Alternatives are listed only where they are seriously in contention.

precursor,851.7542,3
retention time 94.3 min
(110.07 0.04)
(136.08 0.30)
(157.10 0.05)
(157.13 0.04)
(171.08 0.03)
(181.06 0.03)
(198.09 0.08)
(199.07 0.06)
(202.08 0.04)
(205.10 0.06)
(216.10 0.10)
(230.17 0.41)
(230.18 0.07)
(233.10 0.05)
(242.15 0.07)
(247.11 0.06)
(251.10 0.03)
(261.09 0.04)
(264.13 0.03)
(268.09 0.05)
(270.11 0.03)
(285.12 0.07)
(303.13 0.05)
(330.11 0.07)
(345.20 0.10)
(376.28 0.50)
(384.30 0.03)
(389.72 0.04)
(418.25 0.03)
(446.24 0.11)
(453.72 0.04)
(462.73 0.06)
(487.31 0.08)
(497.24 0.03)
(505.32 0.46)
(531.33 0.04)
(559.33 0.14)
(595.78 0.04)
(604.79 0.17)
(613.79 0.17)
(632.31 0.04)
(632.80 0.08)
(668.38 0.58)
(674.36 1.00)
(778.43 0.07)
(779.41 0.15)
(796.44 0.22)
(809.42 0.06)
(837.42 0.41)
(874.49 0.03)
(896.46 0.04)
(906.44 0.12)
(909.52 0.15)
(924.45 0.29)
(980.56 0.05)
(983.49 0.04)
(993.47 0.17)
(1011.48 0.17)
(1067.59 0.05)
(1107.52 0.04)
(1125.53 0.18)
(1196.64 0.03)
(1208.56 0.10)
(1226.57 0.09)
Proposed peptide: [TMT6plex]-DTLDYSSNTMESALQYEK[TMT6plex] (99%)
Elemental formula: C104[13C]8H175N23[15N]2O40S; Theoretical neutral mass: 2552.2358 Da; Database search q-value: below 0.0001; Species: Homo sapiens; Measured neutral mass: 2552.241 Da; Stretches of unproven order: none
Peak identities:
136.08: immonium Y
198.09: int. NT-H2O
202.08: int. SN
205.10: int. TM-CO
216.10: int. NT
230.17: intact tag
233.10: int. TM
242.15: int. LQ
251.10: int. YS
261.09: int. ME
285.12: int. SNT-H2O
303.13: int. SNT
345.20: b1
376.28: y1
389.72: y4-H2O²⁺
418.25: a2
446.24: b2
487.31: y2-H2O
505.32: y2
531.33: a3
559.33: b3
668.38: y3
674.36: b4
778.43: y4-H2O
779.41: y4-NH3
796.44: y4
809.42: a5
837.42: b5
896.46: a6
906.44: b6-H2O
909.52: y5
924.45: b6
980.56: y6
983.49: a7
993.47: b7-H2O
1011.48: b7
1067.59: y7
1107.52: b8-H2O
1125.53: b8
1196.64: y8
1208.56: b9-H2O
1226.57: b9

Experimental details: Sample species: Homo sapiens. Experimental condition: run type: fraction series; material: cells; fraction: 3. Enzyme: trypsin. Fragmentation: HCD; instrument: Q Exactive HF.